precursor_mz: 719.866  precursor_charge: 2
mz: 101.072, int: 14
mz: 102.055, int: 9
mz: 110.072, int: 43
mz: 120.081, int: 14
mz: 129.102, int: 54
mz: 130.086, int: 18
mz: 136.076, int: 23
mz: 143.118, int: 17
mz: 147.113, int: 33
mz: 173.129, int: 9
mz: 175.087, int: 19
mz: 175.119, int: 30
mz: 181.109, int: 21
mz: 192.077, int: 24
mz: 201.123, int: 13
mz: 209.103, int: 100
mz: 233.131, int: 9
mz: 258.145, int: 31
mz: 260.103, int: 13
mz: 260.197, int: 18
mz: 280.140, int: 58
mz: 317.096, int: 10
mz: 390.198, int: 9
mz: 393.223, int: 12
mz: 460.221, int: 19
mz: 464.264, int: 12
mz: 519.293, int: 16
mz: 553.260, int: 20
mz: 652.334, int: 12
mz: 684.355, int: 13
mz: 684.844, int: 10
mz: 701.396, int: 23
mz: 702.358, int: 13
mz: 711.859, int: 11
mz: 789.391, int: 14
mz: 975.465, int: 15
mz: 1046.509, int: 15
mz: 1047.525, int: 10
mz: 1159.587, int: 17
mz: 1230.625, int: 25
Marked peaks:
147.113	y1+ +K
390.198	y3+ +NE
553.260	y4+ +Y
652.334	y5+ +V
789.391	y6+ +H
975.465	y7+ +W
1046.509	y8+ +A
1159.587	y9+ +L
1230.625	y10+ +A
684.355	y11++ +H
209.103	b2+ +AH
280.140	b3+ +A
393.223	b4+ +L
464.264	b5+ +A
129.102	y1-H2O+
130.086	y1-NH3+
258.145	y2-H2O+
181.109	a2+
102.055	imm(E)
110.072	imm(H)
136.076	imm(Y)
Assignment: AHALAWHVYNEK (99%)
Modified residues: none
Elemental formula: C67H95N19O17
Bonds covered: 10 of 11
Protein match: Klotho (KL, Q9UEF7)
Species: Homo sapiens
Observed mass: 1437.717 Da
Order taken from the database: N10-E11

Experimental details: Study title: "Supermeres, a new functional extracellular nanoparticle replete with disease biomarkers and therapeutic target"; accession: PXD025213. This sample is of Homo sapiens origin. The enzyme used for digestion was trypsin. Peptides were fragmented with HCD and the spectra were recorded on Q Exactive Plus.